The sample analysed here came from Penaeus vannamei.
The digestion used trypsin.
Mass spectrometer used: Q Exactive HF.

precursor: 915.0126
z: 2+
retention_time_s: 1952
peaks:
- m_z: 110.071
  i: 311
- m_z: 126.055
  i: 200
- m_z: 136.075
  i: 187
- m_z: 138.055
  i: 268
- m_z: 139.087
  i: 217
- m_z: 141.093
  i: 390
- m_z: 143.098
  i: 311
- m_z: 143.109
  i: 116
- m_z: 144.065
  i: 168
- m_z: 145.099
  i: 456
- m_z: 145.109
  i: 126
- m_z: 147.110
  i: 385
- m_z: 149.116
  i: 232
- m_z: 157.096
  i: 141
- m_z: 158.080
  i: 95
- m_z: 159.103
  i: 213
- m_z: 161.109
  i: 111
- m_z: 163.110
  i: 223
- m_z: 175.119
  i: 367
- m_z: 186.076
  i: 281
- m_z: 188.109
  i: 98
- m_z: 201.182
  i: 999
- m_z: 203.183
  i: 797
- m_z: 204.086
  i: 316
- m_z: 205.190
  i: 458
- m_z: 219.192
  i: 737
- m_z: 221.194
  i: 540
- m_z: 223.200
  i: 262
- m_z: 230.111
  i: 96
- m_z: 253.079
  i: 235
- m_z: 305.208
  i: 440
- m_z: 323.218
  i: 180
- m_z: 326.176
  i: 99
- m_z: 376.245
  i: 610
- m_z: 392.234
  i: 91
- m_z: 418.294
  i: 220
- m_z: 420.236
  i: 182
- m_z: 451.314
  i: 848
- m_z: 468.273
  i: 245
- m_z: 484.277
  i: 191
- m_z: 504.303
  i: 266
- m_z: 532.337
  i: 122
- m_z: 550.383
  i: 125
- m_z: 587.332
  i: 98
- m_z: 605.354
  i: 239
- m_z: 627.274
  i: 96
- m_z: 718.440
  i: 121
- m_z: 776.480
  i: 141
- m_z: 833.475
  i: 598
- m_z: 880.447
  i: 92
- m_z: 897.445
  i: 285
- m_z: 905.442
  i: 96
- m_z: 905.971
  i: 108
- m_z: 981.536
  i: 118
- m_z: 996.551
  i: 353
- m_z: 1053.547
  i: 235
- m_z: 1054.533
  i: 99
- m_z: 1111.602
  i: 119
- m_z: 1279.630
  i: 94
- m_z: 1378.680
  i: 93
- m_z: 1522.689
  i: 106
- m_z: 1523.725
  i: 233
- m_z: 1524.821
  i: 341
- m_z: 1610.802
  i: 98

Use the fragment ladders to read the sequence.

Precursor m/z 915.0126, charge 2+, neutral mass 1828.011 Da.

y series | from C-terminus | start H2O + H+ (19.018):
y1 451.314: +432.296 = K(+304.21)
y2 550.383: +99.069 = V
y4 776.480: +226.097 = a gap that may be E + P (this step gives no order)
y6 996.551: +220.071 = a gap that may be G + Y (this step gives no order)
Last y ion to MH+: 832.47 = an unread stretch

b series, N-terminal residue first, counted from a proton (1.007):
b1 376.245: +375.238 = A with the terminal +304.21
b2 504.303: +128.058 = Q
b3 605.354: +101.051 = T
b4 718.440: +113.086 = L/I
b5 833.475: +115.035 = D
b7 1053.547: +220.072 = a gap that may be G + Y (this step gives no order)
b9 1279.630: +226.083 = a gap that may be E + P (this step gives no order)
Last b -> MH+ - H2O (whole peptide): 531.38 = a gap that may be K(+304.21) + V (this step gives no order)

From these steps alone: [iTRAQ8plex]-AQTLD[gap 220.072][gap 226.083]VK[iTRAQ8plex]. L is written for L/I.

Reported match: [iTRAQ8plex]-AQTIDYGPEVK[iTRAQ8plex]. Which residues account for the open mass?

- YG: calculated 220.085, observed 220.072
- PE: calculated 226.095, observed 226.083
Its calculated mass is 1828.019 Da, and the precursor gives 1828.011.

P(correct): 99%
Fragment assignments: y(1) at 451.314, y(2) at 550.383, y(4) at 776.480, y(6) at 996.551, y(7) at 1111.602, b(1) at 376.245, b(2) at 504.303, b(3) at 605.354, b(4) at 718.440, b(5) at 833.475, b(7) at 1053.547, b(9) at 1279.630, b(3)-H2O at 587.332, Imm-Y at 136.075, intact tag at 305.208